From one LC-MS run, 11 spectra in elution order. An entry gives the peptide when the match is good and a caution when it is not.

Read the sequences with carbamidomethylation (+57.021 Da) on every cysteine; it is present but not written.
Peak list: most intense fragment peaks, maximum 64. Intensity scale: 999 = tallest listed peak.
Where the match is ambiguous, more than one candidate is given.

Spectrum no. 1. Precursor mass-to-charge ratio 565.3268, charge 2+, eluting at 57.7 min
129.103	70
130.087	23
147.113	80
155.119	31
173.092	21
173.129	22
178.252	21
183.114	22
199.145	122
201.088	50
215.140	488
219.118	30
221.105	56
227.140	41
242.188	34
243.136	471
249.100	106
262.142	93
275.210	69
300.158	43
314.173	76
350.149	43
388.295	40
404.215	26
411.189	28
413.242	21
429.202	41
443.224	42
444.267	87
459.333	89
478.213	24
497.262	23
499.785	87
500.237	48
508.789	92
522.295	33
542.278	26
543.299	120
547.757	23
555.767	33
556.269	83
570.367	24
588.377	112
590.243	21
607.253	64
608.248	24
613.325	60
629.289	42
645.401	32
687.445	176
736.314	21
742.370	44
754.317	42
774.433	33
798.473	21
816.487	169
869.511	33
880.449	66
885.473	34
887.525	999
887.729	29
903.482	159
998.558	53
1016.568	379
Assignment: IEAEVEALKK, probability 99%
Formula: C50H88N12O17
Mass error: +0.0 ppm
Bonds covered: 9 of 9
Source protein: Myosin-4 (unc-54, P02566)
Organism: Caenorhabditis elegans
Order not fixed by the main ion series: none
Peak identities:
129.103: y1-H2O
130.087: y1-NH3
147.113: y1
173.092: int EA-CO
201.088: int EA
215.140: a2
242.188: int LK
243.136: b2
275.210: y2
300.158: int AEV
314.173: b3
388.295: y3
413.242: int VEAL
429.202: int EAEV
444.267: y8 2+
459.333: y4
499.785: y9-H2O 2+
508.789: y9 2+
570.367: y5-H2O
588.377: y5
687.445: y6
742.370: b7
798.473: y7-H2O
816.487: y7
869.511: y8-H2O
887.525: y8
998.558: y9-H2O
1016.568: y9

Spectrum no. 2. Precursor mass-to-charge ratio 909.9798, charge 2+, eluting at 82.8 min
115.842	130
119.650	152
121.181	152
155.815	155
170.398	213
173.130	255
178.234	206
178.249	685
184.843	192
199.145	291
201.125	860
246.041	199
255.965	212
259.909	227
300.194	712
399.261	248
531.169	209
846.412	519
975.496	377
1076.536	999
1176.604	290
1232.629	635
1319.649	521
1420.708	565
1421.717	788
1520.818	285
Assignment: TVVVTSGVTGAQTNESLR, probability 90%
Formula: C75H131N23O29
Mass error: -1.8 ppm
Bonds covered: 7 of 17
Source protein: Putative pyridoxal kinase (pdxk-1, O01824)
Organism: Caenorhabditis elegans
Order not fixed by the main ion series: T1-V2, G7-V8, G10-R18
Peak identities:
173.130: a2
199.145: int VV
201.125: b2
300.194: b3
399.261: b4
975.496: y9
1076.536: y10
1232.629: y12
1319.649: y13
1420.708: y14
1421.717: y14 iso1

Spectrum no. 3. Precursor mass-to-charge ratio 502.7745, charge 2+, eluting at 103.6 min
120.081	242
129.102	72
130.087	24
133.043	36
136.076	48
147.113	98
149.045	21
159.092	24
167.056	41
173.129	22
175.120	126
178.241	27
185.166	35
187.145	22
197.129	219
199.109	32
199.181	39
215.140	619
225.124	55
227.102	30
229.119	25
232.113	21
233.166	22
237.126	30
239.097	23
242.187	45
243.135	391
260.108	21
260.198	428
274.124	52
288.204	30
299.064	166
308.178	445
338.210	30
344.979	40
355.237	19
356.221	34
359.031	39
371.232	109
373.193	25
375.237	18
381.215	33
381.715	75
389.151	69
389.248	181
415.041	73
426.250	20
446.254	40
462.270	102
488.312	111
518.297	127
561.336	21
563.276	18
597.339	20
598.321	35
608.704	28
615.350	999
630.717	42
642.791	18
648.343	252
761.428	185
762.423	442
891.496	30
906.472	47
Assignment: ELFPETIR, probability 99%
Formula: C46H73N11O14
Mass error: +0.6 ppm
Bonds covered: 6 of 7
Source protein: PRotein arginine MethylTransferase (prmt-9, O02325)
Organism: Caenorhabditis elegans
Order not fixed by the main ion series: E1-L2
Peak identities:
120.081: immonium F
175.120: y1
199.109: int PE-CO
215.140: a2
225.124: b2-H2O
227.102: int PE
243.135: b2
288.204: y2
308.178: y5 2+
381.715: y6 2+
389.248: y3
518.297: y4
597.339: y5-H2O
598.321: y5-NH3
615.350: y5
762.423: y6
Probable co-eluting peptide: EILCVELK, 2+, precursor 502.28. Ions: y1 147.113, y2 260.198, b3 356.221, y4 488.312, y5 648.343, y6 761.428

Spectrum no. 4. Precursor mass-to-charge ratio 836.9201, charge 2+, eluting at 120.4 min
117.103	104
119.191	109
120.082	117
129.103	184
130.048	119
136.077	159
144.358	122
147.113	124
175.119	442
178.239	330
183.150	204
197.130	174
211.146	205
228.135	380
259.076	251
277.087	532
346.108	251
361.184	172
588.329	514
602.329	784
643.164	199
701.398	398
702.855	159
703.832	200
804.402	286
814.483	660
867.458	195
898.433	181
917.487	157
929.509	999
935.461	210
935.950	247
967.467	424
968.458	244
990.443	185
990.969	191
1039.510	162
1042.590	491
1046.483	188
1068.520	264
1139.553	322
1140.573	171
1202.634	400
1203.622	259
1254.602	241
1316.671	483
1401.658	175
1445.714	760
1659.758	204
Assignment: VQENCIDLVGAIADR, probability 99%
Formula: C69H117N21O25S
Mass error: +0.4 ppm
Bonds covered: 10 of 14
Source protein: Splicing factor 3B subunit 1 domain-containing protein (sftb-1, G5EEQ8)
Organism: Caenorhabditis elegans
Order not fixed by the main ion series: V1-Q2, G10-I12, A13-D14
Peak identities:
175.119: y1
228.135: b2
361.184: y3
602.329: y6
701.398: y7
814.483: y8
929.509: y9
1042.590: y10
1202.634: y11
1316.671: y12
1445.714: y13

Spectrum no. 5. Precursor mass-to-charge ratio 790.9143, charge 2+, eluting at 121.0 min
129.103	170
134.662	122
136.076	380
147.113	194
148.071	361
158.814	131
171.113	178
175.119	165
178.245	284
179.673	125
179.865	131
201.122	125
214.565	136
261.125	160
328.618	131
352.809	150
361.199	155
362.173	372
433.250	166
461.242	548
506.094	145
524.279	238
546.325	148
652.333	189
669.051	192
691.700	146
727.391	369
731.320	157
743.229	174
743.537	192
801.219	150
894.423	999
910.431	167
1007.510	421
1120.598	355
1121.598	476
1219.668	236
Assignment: TPYVILPASDTFEK, probability 90%
Formula: C74H113N15O23
Mass error: +0.4 ppm
Bonds covered: 6 of 13
Source protein: pantothenate kinase (pnk-1, H2KYP7)
Organism: Caenorhabditis elegans
Order not fixed by the main ion series: T1-Y3, P7-D10, T11-E13
Peak identities:
129.103: y1-H2O
136.076: immonium Y
147.113: y1
171.113: a2
261.125: int PY
362.173: b3
433.250: a4
461.242: b4
524.279: y4
894.423: y8
1007.510: y9
1120.598: y10
1121.598: y10 iso1
1219.668: y11

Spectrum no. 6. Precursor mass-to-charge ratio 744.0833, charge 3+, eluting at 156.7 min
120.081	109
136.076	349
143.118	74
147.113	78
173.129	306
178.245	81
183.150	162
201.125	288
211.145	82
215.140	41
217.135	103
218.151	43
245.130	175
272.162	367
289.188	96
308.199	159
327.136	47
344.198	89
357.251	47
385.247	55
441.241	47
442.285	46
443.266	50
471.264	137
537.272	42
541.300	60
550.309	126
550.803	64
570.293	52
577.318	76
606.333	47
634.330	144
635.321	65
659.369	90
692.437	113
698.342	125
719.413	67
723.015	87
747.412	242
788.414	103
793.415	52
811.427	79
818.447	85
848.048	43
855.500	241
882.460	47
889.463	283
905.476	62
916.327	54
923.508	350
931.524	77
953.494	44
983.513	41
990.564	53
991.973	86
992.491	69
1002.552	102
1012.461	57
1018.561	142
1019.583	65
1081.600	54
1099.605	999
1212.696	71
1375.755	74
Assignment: TVALPPIYYLPLTEEQIAAK, probability 99%
Formula: C106H168N22O30
Mass error: -0.7 ppm
Bonds covered: 14 of 19
Source protein: SAP domain-containing protein (acin-1, P91156)
Organism: Caenorhabditis elegans
Order not fixed by the main ion series: T1-V2, P5-I7, E15-I17
Peak identities:
136.076: immonium Y
147.113: y1
173.129: a2
183.150: int LP-CO
201.125: b2
211.145: int LP
215.140: int LT
218.151: y2
272.162: b3
289.188: y3
308.199: int LPP
327.136: int YY
357.251: a4
385.247: b4
471.264: int PPIY
537.272: int PIYY
541.300: y10-H2O 2+
550.309: y10 2+
634.330: int PPIYY
659.369: y6
692.437: b7
698.342: int PLTEEQ
747.412: int PPIYYL
788.414: y7
855.500: b8
889.463: y8
923.508: y16 2+
990.564: a9
1002.552: y9
1018.561: b9
1081.600: y10-H2O
1099.605: y10
1212.696: y11
1375.755: y12

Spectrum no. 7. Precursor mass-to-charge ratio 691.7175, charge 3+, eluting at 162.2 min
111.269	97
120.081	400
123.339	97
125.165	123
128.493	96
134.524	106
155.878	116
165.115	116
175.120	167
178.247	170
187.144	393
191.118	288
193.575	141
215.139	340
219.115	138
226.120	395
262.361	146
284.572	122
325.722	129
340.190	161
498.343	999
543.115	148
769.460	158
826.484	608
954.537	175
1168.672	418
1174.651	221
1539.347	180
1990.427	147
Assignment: AFFTPELVLTQGGVDPLLR, probability 90%
Formula: C97H153N23O27
Mass error: +0.0 ppm
Bonds covered: 7 of 18
Source protein: Peroxidasin homolog pxn-1 (pxn-1, Q1ENI8)
Organism: Caenorhabditis elegans
Order not fixed by the main ion series: A1-F2, F3-V8, L9-T10, G13-D15, P16-L18
Peak identities:
120.081: immonium F
175.120: y1
187.144: int LT-CO
191.118: a2
215.139: int LT
219.115: b2
340.190: int PEL
498.343: y4
769.460: y7
826.484: y8
954.537: y9
1168.672: y11

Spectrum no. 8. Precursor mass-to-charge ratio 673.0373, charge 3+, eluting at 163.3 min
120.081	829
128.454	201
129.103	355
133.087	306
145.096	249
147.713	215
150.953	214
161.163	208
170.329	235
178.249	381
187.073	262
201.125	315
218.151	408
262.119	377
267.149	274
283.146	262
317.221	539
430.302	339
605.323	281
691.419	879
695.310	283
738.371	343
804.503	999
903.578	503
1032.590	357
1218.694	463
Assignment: ATLGNTQLGEEVLNFLVAK, probability 90%
Formula: C90H149N23O29
Mass error: +0.5 ppm
Bonds covered: 8 of 18
Source protein: Fungal lipase-type domain-containing protein (CELE_Y54G2A.45, Q4R165)
Organism: Caenorhabditis elegans
Order not fixed by the main ion series: A1-L8, G9-E10, N14-F15, A18-K19
Peak identities:
120.081: immonium F
129.103: y1-H2O
145.096: a2
187.073: int GE
201.125: y2-NH3
218.151: y2
262.119: int NF
317.221: y3
430.302: y4
691.419: y6
804.503: y7
903.578: y8
1032.590: y9
1218.694: y11

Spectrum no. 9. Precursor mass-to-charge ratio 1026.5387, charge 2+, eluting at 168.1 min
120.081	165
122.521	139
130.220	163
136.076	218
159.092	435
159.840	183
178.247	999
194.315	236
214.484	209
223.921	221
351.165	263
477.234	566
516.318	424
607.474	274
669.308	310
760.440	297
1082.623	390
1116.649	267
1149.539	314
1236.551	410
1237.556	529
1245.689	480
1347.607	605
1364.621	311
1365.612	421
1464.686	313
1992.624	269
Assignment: LGGESYTVEALTAMILANAK, probability 60%
Peak identities:
136.076: immonium Y
516.318: y5
760.440: y7
1116.649: y11
1245.689: y12

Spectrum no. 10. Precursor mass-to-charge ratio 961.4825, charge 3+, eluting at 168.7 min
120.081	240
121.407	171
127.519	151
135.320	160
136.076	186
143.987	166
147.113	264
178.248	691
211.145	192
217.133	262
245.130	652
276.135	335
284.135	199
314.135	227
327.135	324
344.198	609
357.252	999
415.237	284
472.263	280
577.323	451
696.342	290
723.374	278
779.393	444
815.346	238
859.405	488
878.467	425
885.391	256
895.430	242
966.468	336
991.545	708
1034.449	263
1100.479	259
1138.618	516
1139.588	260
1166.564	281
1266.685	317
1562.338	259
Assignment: YYIQQYPDTTPVFQFLVDSGYPLK, probability 90%
Formula: C139H196N28O39
Mass error: +1.5 ppm
Bonds covered: 10 of 23
Source protein: Carboxypeptidase (ctsa-2, Q94269)
Organism: Caenorhabditis elegans
Order not fixed by the main ion series: I3-Q5, P7-F13, D18-Y21, P22-L23
Peak identities:
120.081: immonium F
136.076: immonium Y
147.113: y1
211.145: int PL
276.135: int FQ
314.135: int PDT
327.135: b2
344.198: int PVF
357.252: y3
696.342: b5
779.393: y7
859.405: b6
878.467: y8
991.545: y9
1138.618: y10
1266.685: y11

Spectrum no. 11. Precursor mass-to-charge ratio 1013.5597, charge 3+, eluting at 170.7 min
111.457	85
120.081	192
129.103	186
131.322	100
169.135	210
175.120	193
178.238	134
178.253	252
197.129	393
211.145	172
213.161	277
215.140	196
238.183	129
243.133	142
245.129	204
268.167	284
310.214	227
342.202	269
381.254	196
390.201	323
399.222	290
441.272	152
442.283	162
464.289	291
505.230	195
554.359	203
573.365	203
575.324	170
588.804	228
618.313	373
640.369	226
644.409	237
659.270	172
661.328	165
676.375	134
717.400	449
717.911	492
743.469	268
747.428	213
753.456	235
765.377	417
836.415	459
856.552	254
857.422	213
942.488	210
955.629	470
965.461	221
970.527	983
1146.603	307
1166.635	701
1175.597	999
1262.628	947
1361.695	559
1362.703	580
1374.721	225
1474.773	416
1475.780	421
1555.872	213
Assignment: IKEISDAGGVPVIATILVSPLEAFLDNEK, probability 90%
Formula: C138H228N32O44
Mass error: -0.5 ppm
Bonds covered: 13 of 28
Source protein: Tyrosine--tRNA ligase (yars-1, G5ED95)
Organism: Caenorhabditis elegans
Order not fixed by the main ion series: I1-V10, P11-V12, A14-I16, P20-L21, N27-K29
Peak identities:
120.081: immonium F
129.103: y1-H2O
169.135: int VP-CO
197.129: int VP
211.145: int PL
213.161: int VI
215.140: int TI
243.133: int EI
310.214: int PVI
390.201: y3
505.230: y4
618.313: y5
640.369: b13 2+
717.400: b15-H2O 2+
765.377: y6
836.415: y7
965.461: y8
970.527: b10
1166.635: b12
1175.597: y10
1262.628: y11
1361.695: y12
1362.703: y12 iso1
1474.773: y13
1475.780: y13 iso1

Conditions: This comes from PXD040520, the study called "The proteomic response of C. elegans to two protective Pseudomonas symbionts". Species of origin: Caenorhabditis elegans. Sample details: material: whole body; genotype: wild type; treatment: Pseudomonas lurida MYb11; time: 12 h post L4 (young adult); medium: peptone-free medium plates. The proteins had been digested by trypsin. Instrument and fragmentation method: Orbitrap Fusion Lumos, HCD.